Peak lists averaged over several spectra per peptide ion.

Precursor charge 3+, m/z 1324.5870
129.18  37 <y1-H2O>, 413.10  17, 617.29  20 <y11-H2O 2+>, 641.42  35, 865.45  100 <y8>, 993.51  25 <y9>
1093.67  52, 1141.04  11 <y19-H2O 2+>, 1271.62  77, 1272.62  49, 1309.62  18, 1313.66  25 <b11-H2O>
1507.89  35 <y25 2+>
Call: NQWADEDVEEDDVKESWEEEEEEEKPKPAPVEK
Confidence in the match: 60%
Other candidates: something else (confidence 40%)

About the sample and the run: Derived from Zea mays. Fragmentation = HCD. Fragment tolerance: 0.5 m/z.